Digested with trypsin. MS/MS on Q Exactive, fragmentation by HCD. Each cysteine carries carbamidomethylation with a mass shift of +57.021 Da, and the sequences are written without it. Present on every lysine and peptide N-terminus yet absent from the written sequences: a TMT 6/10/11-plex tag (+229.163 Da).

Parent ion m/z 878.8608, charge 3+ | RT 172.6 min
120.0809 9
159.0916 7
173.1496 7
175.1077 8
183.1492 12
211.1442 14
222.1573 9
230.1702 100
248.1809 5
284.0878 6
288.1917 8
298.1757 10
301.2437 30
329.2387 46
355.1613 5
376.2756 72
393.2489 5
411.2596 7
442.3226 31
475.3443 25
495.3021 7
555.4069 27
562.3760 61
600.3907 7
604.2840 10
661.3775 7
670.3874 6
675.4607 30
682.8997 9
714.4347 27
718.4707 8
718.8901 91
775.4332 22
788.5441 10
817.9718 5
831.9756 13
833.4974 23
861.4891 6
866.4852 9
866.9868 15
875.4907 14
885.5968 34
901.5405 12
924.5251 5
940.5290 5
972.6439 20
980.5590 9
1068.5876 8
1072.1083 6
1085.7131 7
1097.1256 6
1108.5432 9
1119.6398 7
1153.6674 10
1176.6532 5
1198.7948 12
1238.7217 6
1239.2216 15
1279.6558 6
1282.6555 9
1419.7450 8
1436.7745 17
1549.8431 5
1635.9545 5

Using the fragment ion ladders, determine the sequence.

The precursor, m/z 878.8608 with charge state 3+, has neutral mass 2633.561 Da.

From a start of water plus a proton (19.018), the y ions read from the C-terminal end:
y1 376.2756: +357.2578 = K(+229.16)
y2 475.3443: +99.0687 = V
y3 562.3760: +87.0317 = S
y4 675.4607: +113.0847 = L/I
y5 788.5441: +113.0834 = L/I
y6 885.5968: +97.0527 = P
y8 1085.7131: +200.1163 = possibly L/I + S, or T + V
y9 1198.7948: +113.0817 = L/I
End of the y ladder to MH+: 1435.77 = a gap, not read here

Take a proton (1.007) as the start and read the b series from the N-terminus:
b1 329.2387: +328.2314 = V with the terminal +229.16
b2 442.3226: +113.0839 = L/I
b3 555.4069: +113.0843 = L/I
b4 718.4707: +163.0638 = Y
b5 833.4974: +115.0267 = D
b? 1436.7745: +603.2771 = a gap, not read here

What the steps support is VLLYD[gap 603.2771]L[gap 200.1163]PLLSVK; they leave the rest open. L = Leu or Ile.

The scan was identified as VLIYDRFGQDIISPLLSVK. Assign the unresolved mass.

RFGQD weighs 603.277, for the gap of 603.2771.
IS weighs 200.116, for the gap of 200.1163.
The whole peptide comes to 2633.556 Da, against 2633.561 measured.

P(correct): 0.99
Peak assignments: 120.08 is immonium F; 183.15 is internal PL-CO; 211.14 is internal PL; 230.17 is tag ion; 298.18 is internal ISP; 301.24 is a(1); 329.24 is b(1); 376.28 is y(1); 411.26 is internal IISP; 442.32 is b(2); 475.34 is y(2); 495.30 is b(6)^2+; 555.41 is b(3); 562.38 is y(3); 661.38 is b(9)^2+; 675.46 is y(4); 718.47 is b(4); 718.89 is b(10)^2+; 775.43 is b(11)^2+; 788.54 is y(5); 831.98 is b(12)^2+; 833.50 is b(5); 866.49 is b(13)-H2O^2+; 866.99 is b(13)-H2O^2+ M+1; 875.49 is b(13)^2+; 885.60 is y(6); 901.54 is y(14)^2+; 980.56 is b(15)^2+; 1072.11 is b(17)-NH3^2+; 1085.71 is y(8); 1097.13 is y(17)^2+; 1119.64 is b(7)-NH3; 1153.67 is y(18)^2+; 1176.65 is b(8)-NH3; 1198.79 is y(9); 1419.75 is b(10)-NH3; 1436.77 is b(10)